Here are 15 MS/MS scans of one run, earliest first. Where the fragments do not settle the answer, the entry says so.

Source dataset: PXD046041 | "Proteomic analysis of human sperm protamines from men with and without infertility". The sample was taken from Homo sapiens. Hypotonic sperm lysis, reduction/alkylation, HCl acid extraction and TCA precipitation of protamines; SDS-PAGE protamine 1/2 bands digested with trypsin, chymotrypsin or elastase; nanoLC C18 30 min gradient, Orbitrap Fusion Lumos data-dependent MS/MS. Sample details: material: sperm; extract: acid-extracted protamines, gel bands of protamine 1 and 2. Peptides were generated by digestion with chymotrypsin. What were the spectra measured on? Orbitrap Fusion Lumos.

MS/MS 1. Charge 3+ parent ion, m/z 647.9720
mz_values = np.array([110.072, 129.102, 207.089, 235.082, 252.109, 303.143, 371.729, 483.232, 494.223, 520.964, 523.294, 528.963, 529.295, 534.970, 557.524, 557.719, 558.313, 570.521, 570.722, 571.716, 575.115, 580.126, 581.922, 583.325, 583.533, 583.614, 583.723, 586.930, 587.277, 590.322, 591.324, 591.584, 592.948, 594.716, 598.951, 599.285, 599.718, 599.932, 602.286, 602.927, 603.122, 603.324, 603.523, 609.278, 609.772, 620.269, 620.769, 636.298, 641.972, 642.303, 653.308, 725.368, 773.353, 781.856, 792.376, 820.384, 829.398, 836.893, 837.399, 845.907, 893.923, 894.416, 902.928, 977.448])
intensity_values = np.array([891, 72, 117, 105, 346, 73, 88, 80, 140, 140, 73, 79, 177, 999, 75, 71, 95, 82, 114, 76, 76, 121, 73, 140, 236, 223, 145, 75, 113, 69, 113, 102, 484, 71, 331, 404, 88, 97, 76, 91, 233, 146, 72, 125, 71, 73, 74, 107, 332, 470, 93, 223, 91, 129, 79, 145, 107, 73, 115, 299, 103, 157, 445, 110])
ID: no confident match
Precursor neutral mass: 1940.894 Da

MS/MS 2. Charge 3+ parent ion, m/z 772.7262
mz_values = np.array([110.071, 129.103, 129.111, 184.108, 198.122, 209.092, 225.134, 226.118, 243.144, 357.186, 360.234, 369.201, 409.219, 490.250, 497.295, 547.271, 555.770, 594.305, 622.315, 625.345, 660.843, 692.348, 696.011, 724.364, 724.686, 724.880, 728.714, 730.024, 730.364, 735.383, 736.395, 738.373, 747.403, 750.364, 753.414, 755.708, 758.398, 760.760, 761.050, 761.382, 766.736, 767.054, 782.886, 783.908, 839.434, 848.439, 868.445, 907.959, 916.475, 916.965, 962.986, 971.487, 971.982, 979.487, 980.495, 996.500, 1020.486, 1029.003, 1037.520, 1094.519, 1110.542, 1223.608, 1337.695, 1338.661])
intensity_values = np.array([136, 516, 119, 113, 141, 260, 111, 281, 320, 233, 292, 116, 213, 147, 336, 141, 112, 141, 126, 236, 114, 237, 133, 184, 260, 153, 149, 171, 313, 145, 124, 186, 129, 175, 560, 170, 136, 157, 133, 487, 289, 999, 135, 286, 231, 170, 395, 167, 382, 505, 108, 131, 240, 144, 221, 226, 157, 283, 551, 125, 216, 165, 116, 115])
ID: NKNQHQTKNLNQDQQHGRK
Posterior probability: 0.99
Mass error: -1.0 ppm; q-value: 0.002; Taxon: Homo sapiens; Precursor neutral mass: 2315.157 Da; Specificity: one end was not made by the enzyme
Fragment matches: 360.234 y3; 497.295 y4; 625.345 y5; 753.414 y6; 868.445 y7; 996.500 y8; 1110.542 y9; 555.770 y9^2+; 1223.608 y10; 783.908 y13^2+; 916.475 y15^2+; 980.495 y16^2+; 1037.520 y17^2+; 243.144 b2; 357.186 b3; 622.315 b5; 750.364 b6; 979.487 b8; 490.250 b8^2+; 547.271 b9^2+; 660.843 b11^2+; 724.880 b12^2+; 129.103 y1-H2O; 736.395 y6-NH3; 839.434 y14-NH3^2+; 907.959 y15-NH3^2+; 971.487 y16-H2O^2+; 971.982 y16-NH3^2+; 1029.003 y17-NH3^2+; 225.134 b2-H2O; 226.118 b2-NH3; 766.736 precursor-H2O^3+; 767.054 precursor-NH3^3+; 110.071 immonium H

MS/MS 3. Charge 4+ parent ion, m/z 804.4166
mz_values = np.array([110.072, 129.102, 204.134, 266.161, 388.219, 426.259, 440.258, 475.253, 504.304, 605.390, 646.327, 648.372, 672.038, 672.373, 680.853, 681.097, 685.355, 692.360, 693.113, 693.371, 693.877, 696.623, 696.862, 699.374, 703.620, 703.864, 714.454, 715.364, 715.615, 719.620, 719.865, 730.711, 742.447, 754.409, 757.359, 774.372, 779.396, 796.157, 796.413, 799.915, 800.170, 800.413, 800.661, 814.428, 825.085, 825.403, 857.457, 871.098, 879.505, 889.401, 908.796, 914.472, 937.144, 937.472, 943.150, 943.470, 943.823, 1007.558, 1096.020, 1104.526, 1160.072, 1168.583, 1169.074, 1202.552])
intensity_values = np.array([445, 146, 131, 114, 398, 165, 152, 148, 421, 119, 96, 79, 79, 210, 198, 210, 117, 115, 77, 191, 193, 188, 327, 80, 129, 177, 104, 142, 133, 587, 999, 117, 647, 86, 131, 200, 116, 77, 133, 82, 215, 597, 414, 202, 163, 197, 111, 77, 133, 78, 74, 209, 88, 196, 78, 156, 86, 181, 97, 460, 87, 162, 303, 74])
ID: HRVVIHHKGGKAHRGTQNPSQDQGNSPSGK
Posterior probability: 0.90
Mass error: +0.3 ppm; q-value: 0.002; Taxon: Homo sapiens; Precursor neutral mass: 3213.637 Da; Specificity: one end was not made by the enzyme
Fragment matches: 204.134 y2; 388.219 y4; 475.253 y5; 646.327 y7; 774.372 y8; 889.401 y9; 1104.526 y22^2+; 1168.583 y23^2+; 779.396 y23^3+; 825.085 y24^3+; 605.390 b5; 742.447 b6; 879.505 b7; 440.258 b7^2+; 504.304 b8^2+; 1007.558 b18^2+; 672.038 b18^3+; 814.428 b22^3+; 943.150 b26^3+; 129.102 y1-H2O; 757.359 y8-NH3; 1096.020 y22-NH3^2+; 1160.072 y23-NH3^2+; 714.454 a6; 799.915 precursor-H2O^4+; 800.170 precursor-NH3^4+; 110.072 immonium H

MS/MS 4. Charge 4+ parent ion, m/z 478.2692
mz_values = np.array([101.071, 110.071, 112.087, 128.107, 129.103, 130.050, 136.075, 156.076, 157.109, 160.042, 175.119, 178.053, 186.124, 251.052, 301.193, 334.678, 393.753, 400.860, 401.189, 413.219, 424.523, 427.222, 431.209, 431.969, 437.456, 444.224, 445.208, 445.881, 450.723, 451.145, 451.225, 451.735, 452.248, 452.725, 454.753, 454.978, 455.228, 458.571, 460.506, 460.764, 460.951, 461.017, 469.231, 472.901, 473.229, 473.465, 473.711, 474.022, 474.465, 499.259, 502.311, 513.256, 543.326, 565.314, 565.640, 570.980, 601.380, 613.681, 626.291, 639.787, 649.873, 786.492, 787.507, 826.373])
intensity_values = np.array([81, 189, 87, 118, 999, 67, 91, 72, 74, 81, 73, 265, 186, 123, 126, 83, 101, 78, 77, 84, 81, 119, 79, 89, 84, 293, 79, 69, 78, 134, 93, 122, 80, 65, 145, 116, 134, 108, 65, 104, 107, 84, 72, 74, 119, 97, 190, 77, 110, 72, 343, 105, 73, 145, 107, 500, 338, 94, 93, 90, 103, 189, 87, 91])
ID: AKERQPDEAVGKVARKQ
Posterior probability: 0.90
Mass error: -0.9 ppm; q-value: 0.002; Taxon: Homo sapiens; Precursor neutral mass: 1909.048 Da; Specificity: one end was not made by the enzyme
Fragment matches: 502.311 y4; 601.380 y5; 301.193 y5^2+; 786.492 y7; 393.753 y7^2+; 543.326 y10^2+; 570.980 y15^3+; 613.681 y16^3+; 413.219 b7^2+; 513.256 b9^2+; 130.050 y1-NH3; 101.071 immonium Q; 112.087 immonium R-NH3

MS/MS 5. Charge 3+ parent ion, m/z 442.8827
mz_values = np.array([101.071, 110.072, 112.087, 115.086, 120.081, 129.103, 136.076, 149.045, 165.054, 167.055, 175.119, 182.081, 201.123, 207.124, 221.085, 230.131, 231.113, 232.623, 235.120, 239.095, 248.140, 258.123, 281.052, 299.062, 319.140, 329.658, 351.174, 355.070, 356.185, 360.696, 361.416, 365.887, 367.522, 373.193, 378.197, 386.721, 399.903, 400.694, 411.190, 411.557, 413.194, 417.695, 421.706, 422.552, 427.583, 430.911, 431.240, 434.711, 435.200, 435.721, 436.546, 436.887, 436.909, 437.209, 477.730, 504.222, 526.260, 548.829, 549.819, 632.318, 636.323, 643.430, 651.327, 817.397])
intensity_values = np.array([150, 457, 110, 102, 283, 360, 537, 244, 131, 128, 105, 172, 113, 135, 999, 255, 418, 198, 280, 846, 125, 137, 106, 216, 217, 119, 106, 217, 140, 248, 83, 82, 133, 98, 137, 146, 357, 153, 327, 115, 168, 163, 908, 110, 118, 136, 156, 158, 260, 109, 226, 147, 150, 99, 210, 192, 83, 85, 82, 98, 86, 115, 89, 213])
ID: QFPHGQKGQHY
Posterior probability: 0.98
Mass error: -0.2 ppm; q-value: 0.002; Precursor neutral mass: 1325.626 Da; Specificity: one end was not made by the enzyme
Fragment matches: 182.081 y1; 319.140 y2; 504.222 y4; 632.318 y5; 817.397 y7; 477.730 y8^2+; 526.260 y9^2+; 351.174 y9^3+; 373.193 b3; 400.694 y7-NH3^2+; 258.123 b2-H2O; 101.071 a1; 248.140 a2; 436.887 precursor-H2O^3+; 437.209 precursor-NH3^3+; 110.072 immonium H; 120.081 immonium F; 136.076 immonium Y

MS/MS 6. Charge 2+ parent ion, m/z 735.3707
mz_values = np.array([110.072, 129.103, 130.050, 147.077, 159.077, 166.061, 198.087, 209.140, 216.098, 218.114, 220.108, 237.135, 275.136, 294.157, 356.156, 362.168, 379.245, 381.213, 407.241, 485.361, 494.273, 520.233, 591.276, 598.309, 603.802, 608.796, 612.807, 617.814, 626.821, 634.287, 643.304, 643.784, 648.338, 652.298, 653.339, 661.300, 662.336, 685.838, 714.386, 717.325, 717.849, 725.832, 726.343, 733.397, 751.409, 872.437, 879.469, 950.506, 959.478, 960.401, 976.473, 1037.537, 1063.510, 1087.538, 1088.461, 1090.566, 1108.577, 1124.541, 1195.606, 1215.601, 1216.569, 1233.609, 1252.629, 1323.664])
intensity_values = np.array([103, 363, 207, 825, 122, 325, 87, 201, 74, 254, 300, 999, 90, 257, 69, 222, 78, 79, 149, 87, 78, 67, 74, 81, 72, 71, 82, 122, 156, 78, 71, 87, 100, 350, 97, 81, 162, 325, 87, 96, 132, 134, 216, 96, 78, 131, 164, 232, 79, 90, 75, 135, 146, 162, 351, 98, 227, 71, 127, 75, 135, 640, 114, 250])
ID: VHGLSKEQASASGAQ
Posterior probability: 0.99
Mass error: -0.1 ppm; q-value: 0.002; Taxon: Homo sapiens; Precursor neutral mass: 1468.727 Da; Specificity: one end was not made by the enzyme
Fragment matches: 147.077 y1; 218.114 y2; 275.136 y3; 362.168 y4; 520.233 y6; 591.276 y7; 976.473 y10; 1063.510 y11; 1233.609 y13; 685.838 y14^2+; 237.135 b2; 294.157 b3; 407.241 b4; 494.273 b5; 751.409 b7; 879.469 b8; 950.506 b9; 1037.537 b10; 1108.577 b11; 1195.606 b12; 598.309 b12^2+; 1252.629 b13; 626.821 b13^2+; 1323.664 b14; 662.336 b14^2+; 130.050 y1-NH3; 1215.601 y13-H2O; 608.796 y13-NH3^2+; 733.397 b7-H2O; 1090.566 b11-H2O; 617.814 b13-H2O^2+; 209.140 a2; 379.245 a4; 159.077 internal-AS; 198.087 internal-ASG-H2O; 216.098 internal-ASG; 110.072 immonium H

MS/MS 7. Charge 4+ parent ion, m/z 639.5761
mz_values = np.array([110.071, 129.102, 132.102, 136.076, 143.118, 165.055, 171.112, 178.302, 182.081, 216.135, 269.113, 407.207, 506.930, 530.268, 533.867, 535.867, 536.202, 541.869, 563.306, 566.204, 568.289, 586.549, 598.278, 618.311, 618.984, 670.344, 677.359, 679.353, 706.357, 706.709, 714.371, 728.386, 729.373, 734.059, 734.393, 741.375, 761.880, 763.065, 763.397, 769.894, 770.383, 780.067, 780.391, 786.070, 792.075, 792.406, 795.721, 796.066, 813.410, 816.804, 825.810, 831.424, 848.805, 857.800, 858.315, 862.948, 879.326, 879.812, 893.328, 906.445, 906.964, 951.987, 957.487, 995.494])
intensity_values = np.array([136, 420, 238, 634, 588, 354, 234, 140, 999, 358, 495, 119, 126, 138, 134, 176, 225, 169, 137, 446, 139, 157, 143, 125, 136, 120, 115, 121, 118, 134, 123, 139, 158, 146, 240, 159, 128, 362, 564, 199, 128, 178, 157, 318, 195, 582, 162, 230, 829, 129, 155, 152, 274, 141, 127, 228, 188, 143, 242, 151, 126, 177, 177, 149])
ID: GLSKEQTSVSGAQKGRKQGGSQSSY
Posterior probability: 0.90
Mass error: +0.7 ppm; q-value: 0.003; Taxon: Homo sapiens; Precursor neutral mass: 2554.275 Da; Specificity: one end was not made by the enzyme
Fragment matches: 182.081 y1; 269.113 y2; 741.375 y14^2+; 769.894 y15^2+; 813.410 y16^2+; 862.948 y17^2+; 906.445 y18^2+; 795.721 y23^3+; 171.112 b2; 831.424 b8; 734.059 b22^3+; 763.065 b23^3+; 792.075 b24^3+; 407.207 b8-H2O^2+; 143.118 a2; 136.076 immonium Y; 734.393 b22^3+ isotope; 763.397 b23^3+ isotope

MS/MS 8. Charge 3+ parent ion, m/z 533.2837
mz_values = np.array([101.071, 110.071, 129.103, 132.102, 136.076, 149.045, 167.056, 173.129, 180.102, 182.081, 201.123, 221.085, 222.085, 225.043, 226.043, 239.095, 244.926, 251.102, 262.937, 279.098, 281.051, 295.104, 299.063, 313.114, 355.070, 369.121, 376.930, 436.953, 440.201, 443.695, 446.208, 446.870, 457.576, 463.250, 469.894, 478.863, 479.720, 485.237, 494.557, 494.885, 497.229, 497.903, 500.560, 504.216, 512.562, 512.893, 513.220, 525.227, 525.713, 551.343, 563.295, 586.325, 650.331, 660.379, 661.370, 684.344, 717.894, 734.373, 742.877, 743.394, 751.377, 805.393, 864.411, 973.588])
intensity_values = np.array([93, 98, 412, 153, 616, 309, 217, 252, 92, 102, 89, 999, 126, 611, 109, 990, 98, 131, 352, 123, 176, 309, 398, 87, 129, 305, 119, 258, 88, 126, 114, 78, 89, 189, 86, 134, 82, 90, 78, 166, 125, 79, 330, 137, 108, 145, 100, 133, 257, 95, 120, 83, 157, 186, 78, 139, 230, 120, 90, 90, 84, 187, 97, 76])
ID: YDSMKGKGTRDKVL
Posterior probability: 0.90
Mass error: -0.1 ppm; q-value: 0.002; Precursor neutral mass: 1596.829 Da
Fragment matches: 132.102 y1; 973.588 y9; 551.343 y10^2+; 660.379 y12^2+; 717.894 y13^2+; 279.098 b2; 684.344 b12^2+; 251.102 a2; 136.076 immonium Y

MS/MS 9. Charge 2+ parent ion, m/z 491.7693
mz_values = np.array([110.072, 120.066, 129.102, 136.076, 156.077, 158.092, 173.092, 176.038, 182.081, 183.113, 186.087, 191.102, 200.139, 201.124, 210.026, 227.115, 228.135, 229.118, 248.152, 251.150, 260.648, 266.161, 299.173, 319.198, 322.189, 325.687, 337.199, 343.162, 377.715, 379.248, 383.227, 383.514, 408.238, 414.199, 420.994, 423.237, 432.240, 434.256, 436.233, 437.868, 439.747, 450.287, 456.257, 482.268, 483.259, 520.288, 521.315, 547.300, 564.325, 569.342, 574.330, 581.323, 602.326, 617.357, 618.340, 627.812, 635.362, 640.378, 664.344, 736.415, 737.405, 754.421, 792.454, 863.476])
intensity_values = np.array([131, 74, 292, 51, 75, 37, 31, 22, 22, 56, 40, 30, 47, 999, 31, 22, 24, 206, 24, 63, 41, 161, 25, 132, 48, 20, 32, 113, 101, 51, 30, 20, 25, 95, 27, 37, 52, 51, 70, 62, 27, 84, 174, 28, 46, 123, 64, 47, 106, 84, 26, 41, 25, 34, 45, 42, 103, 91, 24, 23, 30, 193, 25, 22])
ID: DLNALHKAT
Posterior probability: 0.99
Mass error: -0.3 ppm; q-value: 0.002; Taxon: Homo sapiens; Precursor neutral mass: 981.524 Da; Specificity: one end was not made by the enzyme
Fragment matches: 120.066 y1; 191.102 y2; 319.198 y3; 456.257 y4; 569.342 y5; 640.378 y6; 754.421 y7; 377.715 y7^2+; 434.256 y8^2+; 229.118 b2; 343.162 b3; 414.199 b4; 664.344 b6; 863.476 b8; 432.240 b8^2+; 173.092 y2-H2O; 736.415 y7-H2O; 423.237 b8-H2O^2+; 201.124 a2; 483.259 precursor-NH3^2+; 158.092 internal-NA-CO; 186.087 internal-NA; 200.139 internal-KA; 228.135 internal-LN; 251.150 internal-LH; 266.161 internal-HK; 299.173 internal-LNA; 322.189 internal-ALH; 337.199 internal-HKA; 379.248 internal-LHK; 436.233 internal-NALH; 110.072 immonium H

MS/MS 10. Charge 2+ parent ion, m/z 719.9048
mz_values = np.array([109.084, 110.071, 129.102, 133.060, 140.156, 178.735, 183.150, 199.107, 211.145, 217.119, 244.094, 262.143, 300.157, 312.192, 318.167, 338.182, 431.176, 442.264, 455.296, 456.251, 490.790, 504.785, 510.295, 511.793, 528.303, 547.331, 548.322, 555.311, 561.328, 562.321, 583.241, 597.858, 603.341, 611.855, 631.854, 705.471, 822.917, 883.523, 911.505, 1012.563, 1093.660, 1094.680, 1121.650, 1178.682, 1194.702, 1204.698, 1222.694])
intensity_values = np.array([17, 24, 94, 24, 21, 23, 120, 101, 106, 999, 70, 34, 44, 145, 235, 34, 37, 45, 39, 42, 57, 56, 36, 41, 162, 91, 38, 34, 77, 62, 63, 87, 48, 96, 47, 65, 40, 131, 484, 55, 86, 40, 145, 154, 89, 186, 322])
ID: DQVKRNAVPITPT
Posterior probability: 0.90
Mass error: +0.7 ppm; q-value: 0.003; Taxon: Bos taurus; Precursor neutral mass: 1437.795 Da; Specificity: one end was not made by the enzyme
Fragment matches: 217.119 y2; 318.167 y3; 528.303 y5; 244.094 b2; 911.505 b8; 456.251 b8^2+; 504.785 b9^2+; 1121.650 b10; 561.328 b10^2+; 1222.694 b11; 611.855 b11^2+; 199.107 y2-H2O; 300.157 y3-H2O; 510.295 y5-H2O; 1178.682 y11-NH3; 1204.698 b11-H2O; 603.341 b11-NH3^2+; 1194.702 a11; 183.150 internal-PI-CO; 211.145 internal-PI; 312.192 internal-PIT

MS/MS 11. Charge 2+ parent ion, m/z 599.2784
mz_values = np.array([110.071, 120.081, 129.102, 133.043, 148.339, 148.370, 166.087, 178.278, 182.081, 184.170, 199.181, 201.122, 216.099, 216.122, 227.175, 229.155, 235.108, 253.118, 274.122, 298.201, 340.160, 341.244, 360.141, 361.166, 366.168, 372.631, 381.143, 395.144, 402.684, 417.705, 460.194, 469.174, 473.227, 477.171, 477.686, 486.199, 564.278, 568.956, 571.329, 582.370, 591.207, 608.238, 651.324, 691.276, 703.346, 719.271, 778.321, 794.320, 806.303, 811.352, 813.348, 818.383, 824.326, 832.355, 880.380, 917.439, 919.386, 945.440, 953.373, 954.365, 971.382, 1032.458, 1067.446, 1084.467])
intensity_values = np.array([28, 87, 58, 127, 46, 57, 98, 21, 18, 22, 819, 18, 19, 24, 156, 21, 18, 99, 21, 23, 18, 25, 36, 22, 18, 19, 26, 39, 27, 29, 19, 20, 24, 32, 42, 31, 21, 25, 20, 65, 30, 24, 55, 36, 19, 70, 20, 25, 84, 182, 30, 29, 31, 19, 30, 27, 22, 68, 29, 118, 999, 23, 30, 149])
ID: IIC(+57.02)C(+57.02)RNQSF
Posterior probability: 0.99
Mass error: -0.7 ppm; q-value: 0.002; Taxon: Homo sapiens; Precursor neutral mass: 1196.542 Da; Specificity: one end was not made by the enzyme
Fragment matches: 166.087 y1; 253.118 y2; 651.324 y5; 811.352 y6; 971.382 y7; 486.199 y7^2+; 1084.467 y8; 227.175 b2; 945.440 b7; 473.227 b7^2+; 235.108 y2-H2O; 794.320 y6-NH3; 953.373 y7-H2O; 954.365 y7-NH3; 477.686 y7-NH3^2+; 1067.446 y8-NH3; 199.181 a2; 917.439 a7; 216.099 internal-QS; 274.122 internal-IC(+57.02); 477.171 internal-C(+57.02)C(+57.02)R; 120.081 immonium F; 133.043 immonium C(cam)

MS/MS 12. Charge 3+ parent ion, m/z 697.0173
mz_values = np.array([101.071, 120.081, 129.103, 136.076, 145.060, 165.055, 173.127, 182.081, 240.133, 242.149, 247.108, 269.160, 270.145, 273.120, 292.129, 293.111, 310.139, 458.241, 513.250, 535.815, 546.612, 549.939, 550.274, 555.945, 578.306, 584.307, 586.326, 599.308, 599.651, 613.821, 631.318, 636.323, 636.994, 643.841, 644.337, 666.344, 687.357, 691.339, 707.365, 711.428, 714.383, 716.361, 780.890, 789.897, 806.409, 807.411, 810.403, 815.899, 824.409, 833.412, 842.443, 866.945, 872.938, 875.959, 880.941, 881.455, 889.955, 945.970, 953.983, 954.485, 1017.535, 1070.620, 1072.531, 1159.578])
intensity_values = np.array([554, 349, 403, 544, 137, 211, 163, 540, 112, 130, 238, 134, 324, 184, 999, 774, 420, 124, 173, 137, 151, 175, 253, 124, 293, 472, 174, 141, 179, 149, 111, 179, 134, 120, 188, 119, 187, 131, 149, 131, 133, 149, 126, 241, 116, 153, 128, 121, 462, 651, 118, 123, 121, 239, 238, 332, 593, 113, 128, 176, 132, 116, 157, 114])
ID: SGQKGKQQTESKGSFSIQY at M+1
Posterior probability: 0.99
Taxon: Homo sapiens; Precursor neutral mass: 2088.030 Da (M+1 peak)
Fragment matches: 182.081 y1; 310.139 y2; 815.899 y14^2+; 145.060 b2; 273.120 b3; 458.241 b5; 586.326 b6; 714.383 b7; 842.443 b8; 1072.531 b10; 1159.578 b11; 644.337 b12^2+; 716.361 b14^2+; 789.897 b15^2+; 833.412 b16^2+; 889.955 b17^2+; 953.983 b18^2+; 292.129 y2-H2O; 293.111 y2-NH3; 707.365 b14-H2O^2+; 780.890 b15-H2O^2+; 824.409 b16-H2O^2+; 880.941 b17-H2O^2+; 881.455 b17-NH3^2+; 242.149 internal-IQ; 101.071 immonium Q; 120.081 immonium F; 136.076 immonium Y; 954.485 b18^2+ isotope

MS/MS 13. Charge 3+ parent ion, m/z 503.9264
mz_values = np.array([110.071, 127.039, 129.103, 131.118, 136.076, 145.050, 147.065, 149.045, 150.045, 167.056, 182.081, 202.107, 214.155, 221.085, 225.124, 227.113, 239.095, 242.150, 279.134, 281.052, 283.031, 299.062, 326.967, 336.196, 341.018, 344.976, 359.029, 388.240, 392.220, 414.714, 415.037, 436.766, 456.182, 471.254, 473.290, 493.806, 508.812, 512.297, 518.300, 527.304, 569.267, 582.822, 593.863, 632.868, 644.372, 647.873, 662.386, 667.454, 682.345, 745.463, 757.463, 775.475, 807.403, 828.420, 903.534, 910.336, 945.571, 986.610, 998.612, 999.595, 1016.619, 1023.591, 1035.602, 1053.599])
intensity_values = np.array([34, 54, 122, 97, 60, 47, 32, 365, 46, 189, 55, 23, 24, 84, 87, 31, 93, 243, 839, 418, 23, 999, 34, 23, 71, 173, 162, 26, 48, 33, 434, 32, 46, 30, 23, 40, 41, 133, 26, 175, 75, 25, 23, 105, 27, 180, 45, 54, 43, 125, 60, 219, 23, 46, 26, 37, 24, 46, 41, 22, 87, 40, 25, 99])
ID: KRTSPEELLNDHA
Posterior probability: 0.90
Mass error: -0.6 ppm; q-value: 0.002; Precursor neutral mass: 1508.757 Da; Specificity: one end was not made by the enzyme
Fragment matches: 227.113 y2; 456.182 y4; 569.267 y5; 682.345 y6; 828.420 b7; 414.714 b7^2+; 471.254 b8^2+; 110.071 immonium H

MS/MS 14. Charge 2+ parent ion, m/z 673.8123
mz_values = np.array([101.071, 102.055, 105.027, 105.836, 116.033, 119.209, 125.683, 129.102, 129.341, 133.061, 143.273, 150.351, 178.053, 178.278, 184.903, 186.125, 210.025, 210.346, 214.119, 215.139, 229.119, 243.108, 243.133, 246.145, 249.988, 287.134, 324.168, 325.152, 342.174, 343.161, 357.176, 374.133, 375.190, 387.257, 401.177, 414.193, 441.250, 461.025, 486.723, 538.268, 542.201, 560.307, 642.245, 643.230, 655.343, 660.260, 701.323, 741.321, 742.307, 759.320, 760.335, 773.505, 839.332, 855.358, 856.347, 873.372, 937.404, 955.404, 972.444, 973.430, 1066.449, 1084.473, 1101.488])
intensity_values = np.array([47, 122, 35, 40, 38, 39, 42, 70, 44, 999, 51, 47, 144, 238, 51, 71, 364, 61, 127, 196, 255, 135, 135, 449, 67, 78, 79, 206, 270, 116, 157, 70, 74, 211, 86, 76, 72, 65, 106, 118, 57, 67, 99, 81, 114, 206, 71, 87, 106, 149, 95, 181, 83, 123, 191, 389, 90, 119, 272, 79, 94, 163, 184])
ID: TGQNSGDVNVEIN
Posterior probability: 0.99
Mass error: -0.7 ppm; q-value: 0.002; Taxon: Homo sapiens; Precursor neutral mass: 1345.610 Da; Specificity: one end was not made by the enzyme
Fragment matches: 133.061 y1; 246.145 y2; 375.190 y3; 287.134 b3; 401.177 b4; 660.260 b7; 759.320 b8; 873.372 b9; 972.444 b10; 1101.488 b11; 116.033 y1-NH3; 229.119 y2-NH3; 357.176 y3-H2O; 642.245 b7-H2O; 643.230 b7-NH3; 741.321 b8-H2O; 742.307 b8-NH3; 855.358 b9-H2O; 856.347 b9-NH3; 955.404 b10-NH3; 1084.473 b11-NH3; 186.125 internal-VN-CO; 214.119 internal-VN; 215.139 internal-EI-CO; 243.108 internal-QN; 243.133 internal-EI; 325.152 internal-NVE-H2O; 343.161 internal-NVE; 374.133 internal-NSGD; 101.071 immonium Q; 102.055 immonium E

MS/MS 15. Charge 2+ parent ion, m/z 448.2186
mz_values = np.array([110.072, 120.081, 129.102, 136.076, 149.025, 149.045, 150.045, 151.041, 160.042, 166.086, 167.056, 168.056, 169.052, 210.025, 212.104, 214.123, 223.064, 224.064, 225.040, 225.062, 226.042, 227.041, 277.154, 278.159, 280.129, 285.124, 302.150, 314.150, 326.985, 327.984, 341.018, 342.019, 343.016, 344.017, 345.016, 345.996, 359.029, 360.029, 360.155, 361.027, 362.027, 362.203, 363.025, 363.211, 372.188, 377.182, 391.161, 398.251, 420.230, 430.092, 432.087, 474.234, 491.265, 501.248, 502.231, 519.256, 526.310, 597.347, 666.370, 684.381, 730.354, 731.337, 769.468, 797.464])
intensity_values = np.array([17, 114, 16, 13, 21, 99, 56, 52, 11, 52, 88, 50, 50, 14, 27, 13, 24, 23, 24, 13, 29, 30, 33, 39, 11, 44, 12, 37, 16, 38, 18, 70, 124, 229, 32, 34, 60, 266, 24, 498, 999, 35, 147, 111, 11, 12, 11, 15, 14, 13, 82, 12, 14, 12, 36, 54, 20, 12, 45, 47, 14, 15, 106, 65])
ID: KENFPNF
Posterior probability: 0.70
Next best: anything else (0.30)
Precursor neutral mass: 894.423 Da
Fragment matches: 166.086 y1; 280.129 y2; 377.182 y3; 372.188 b3; 519.256 b4; 730.354 b6; 360.155 y3-NH3; 501.248 b4-H2O; 502.231 b4-NH3; 491.265 a4; 120.081 immonium F